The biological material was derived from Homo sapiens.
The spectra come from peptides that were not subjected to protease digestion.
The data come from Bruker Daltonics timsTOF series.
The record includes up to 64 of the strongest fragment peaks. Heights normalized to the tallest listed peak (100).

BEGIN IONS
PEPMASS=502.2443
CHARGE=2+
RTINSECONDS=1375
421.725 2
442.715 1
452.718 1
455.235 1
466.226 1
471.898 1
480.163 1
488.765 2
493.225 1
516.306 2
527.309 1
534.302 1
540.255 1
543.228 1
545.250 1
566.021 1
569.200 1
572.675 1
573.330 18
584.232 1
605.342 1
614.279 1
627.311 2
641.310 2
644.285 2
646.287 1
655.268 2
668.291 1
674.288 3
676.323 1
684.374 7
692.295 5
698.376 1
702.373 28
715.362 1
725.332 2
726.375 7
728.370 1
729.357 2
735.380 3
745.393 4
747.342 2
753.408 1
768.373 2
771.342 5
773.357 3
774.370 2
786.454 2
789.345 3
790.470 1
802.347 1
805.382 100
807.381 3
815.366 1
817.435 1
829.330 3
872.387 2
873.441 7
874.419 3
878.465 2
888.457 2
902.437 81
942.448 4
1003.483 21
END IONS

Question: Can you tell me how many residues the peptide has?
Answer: Length: 9 residues.

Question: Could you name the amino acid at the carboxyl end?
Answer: Residue: leucine or isoleucine (L/I).

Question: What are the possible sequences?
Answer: TPCEGRVEL
Estimated probability: 99%
Could also be: nothing close

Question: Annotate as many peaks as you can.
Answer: [(516.31, "y4"), (573.33, "y5"), (702.37, "y6"), (805.38, "y7"), (902.44, "y8"), (644.29, "b6"), (872.39, "b8"), (684.37, "y6-H2O"), (442.72, "y8-H2O(2+)"), (725.33, "b7-H2O"), (1003.48, "parent"), (543.23, "PCEGR internal")]

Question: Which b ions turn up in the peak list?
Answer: b6 and b8.

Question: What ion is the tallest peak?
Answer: That's y7 at m/z 805.382, in other words the last 7 residues (CEGRVEL), charge 1+.

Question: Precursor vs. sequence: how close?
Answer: The theoretical m/z is 502.2475, which gives an error of -6.4 ppm.